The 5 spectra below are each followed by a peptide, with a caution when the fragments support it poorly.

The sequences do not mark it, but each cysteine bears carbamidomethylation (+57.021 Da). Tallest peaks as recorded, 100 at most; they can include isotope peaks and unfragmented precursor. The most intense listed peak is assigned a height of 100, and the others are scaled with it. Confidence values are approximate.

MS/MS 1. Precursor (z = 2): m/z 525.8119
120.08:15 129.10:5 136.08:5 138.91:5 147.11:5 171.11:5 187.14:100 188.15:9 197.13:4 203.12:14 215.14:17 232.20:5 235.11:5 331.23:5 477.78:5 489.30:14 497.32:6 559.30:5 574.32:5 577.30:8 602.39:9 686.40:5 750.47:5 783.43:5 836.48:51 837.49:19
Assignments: 187.14 a2, 836.48 y8, 837.49 y8 isotope, 215.14 b2, 120.08 immonium F, 489.30 y5, 602.39 y6, 188.15 a2 isotope, 147.11 y1, 331.23 y3, 129.10 y1-H2O, 235.11 int. SF, 197.13 b2-H2O
Shortlist:
#1 TISFISAAIK [high]
Calculated monoisotopic mass: 1049.6121 Da
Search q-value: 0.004
Protein: Target of rapamycin homolog (let-363, Q95Q95)
Protein positions: 461-470
Residues the ladder does not order: T1-I2, S3-F4, S6-A7, A8-I9

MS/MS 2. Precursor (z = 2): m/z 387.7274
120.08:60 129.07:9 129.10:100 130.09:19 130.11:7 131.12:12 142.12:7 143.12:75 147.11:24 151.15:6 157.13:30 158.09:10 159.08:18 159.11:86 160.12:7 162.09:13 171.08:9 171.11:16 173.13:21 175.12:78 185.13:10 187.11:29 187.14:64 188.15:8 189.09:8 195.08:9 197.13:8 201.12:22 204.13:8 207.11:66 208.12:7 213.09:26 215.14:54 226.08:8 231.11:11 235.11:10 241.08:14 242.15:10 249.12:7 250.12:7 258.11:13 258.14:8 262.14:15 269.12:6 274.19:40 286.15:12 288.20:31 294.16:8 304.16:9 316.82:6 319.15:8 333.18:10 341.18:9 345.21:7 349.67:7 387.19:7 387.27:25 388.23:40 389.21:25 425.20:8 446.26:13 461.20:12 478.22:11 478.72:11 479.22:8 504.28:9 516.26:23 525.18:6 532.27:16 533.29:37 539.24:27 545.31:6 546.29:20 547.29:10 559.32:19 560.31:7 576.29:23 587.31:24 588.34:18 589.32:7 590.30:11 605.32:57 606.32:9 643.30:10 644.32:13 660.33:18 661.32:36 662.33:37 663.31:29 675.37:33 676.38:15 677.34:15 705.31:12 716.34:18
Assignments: no assignments
Shortlist: no peptide assigned

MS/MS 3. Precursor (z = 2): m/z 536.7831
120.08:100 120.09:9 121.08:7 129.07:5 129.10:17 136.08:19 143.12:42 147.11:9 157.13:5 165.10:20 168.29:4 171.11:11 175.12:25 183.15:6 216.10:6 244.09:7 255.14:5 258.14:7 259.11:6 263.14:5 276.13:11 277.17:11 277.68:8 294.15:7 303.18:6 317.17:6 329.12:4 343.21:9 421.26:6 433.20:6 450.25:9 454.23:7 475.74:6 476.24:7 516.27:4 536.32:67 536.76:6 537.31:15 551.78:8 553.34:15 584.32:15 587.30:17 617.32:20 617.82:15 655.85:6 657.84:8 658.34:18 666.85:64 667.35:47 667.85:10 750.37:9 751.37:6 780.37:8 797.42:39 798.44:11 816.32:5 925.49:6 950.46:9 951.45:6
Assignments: 120.08 immonium F, 797.42 y6, 175.12 y1, 136.08 immonium Y, 584.32 y4, 276.13 b2, 121.08 immonium F isotope, 259.11 b2-NH3, 421.26 y3, 925.49 y7
Shortlist:
#1 FQNVYVFR [moderate]

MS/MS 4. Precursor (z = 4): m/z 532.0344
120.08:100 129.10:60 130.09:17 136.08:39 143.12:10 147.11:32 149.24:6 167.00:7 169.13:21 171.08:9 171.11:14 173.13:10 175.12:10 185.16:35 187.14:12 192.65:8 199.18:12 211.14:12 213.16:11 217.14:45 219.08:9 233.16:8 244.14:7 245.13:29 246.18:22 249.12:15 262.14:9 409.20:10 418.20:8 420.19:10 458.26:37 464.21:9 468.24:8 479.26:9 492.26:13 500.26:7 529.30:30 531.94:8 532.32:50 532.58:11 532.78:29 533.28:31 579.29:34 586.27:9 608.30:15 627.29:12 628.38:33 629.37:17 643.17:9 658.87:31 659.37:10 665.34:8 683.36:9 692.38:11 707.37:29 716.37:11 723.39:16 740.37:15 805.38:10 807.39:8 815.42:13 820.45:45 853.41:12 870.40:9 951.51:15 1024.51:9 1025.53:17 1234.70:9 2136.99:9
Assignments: no assignments
Shortlist: not identified

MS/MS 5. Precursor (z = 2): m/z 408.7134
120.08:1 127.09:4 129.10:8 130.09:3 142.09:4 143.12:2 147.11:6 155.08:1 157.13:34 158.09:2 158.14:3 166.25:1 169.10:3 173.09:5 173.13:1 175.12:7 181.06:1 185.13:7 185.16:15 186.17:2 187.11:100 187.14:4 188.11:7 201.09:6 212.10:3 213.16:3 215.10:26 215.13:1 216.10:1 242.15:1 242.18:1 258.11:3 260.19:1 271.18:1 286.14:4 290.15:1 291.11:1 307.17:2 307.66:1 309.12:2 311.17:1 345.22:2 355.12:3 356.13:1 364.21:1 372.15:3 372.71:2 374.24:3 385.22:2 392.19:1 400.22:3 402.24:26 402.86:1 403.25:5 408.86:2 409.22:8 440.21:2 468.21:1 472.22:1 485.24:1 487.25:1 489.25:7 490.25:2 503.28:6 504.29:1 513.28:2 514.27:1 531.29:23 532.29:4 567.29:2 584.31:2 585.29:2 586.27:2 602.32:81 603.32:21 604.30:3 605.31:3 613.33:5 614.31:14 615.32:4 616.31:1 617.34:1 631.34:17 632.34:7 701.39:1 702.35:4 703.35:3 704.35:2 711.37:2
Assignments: 187.11 a2, 602.32 y6, 402.24 y4, 215.10 b2, 531.29 y5, 175.12 y1, 188.11 a2 isotope, 201.09 int. AE, 173.09 int. AE-CO, 403.25 y4 isotope, 532.29 y5 isotope, 286.14 b3, 258.11 int. AEG, 385.22 y4-NH3, 585.29 y6-NH3, 158.09 y1-NH3, 584.31 y6-H2O, 513.28 y5-H2O, 345.22 y3, 216.10 b2 isotope, 701.39 y7, 271.18 y2-NH3
Shortlist:
#1 DVAEGGIR [very high]
Calculated monoisotopic mass: 815.4137 Da
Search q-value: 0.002
Protein: Septin-type G domain-containing protein (unc-61, Q8I4C9)
Protein positions: 213-220
Residues the ladder does not order: G6-I7

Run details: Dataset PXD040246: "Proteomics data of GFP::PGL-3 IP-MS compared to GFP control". Origin (species): Caenorhabditis elegans. Experimental condition: material: embryos; treatment: heat stress (26 °C); extract: GFP-Trap immunoprecipitation. Digestion enzyme: trypsin. Spectra were acquired by HCD fragmentation; the instrument was Orbitrap Exploris 480.